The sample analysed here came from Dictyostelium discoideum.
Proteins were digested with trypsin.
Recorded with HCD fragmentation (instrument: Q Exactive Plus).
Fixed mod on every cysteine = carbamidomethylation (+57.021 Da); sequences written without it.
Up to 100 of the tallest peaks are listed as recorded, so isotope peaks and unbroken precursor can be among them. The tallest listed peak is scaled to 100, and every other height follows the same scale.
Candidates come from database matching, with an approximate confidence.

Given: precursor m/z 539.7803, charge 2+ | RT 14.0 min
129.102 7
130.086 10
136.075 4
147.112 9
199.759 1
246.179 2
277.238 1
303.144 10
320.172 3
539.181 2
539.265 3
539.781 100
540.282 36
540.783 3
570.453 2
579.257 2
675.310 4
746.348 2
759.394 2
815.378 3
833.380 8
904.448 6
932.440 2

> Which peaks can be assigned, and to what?
  147.112 y1
  246.179 y2
  759.394 y7
  320.172 b2
  675.310 b5
  746.348 b6
  833.380 b7
  932.440 b8
  129.102 y1-H2O
  130.086 y1-NH3
  303.144 b2-NH3
  815.378 b7-H2O
  904.448 a8
  539.781 prec++
  136.075 imm(Y)
  540.282 prec++ iso1
  540.783 prec++ iso2

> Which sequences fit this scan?
* YRPEEASVK [99%]

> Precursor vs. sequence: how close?
The calculated m/z equals 539.7800; accordingly, the error equals +0.5 ppm.

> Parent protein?
Large ribosomal subunit protein eL8 (rpl7a, Q54ZD1), residues 117 to 125.

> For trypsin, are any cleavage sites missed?
Missed cleavages: none.

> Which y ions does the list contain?
y1, y2 and y7.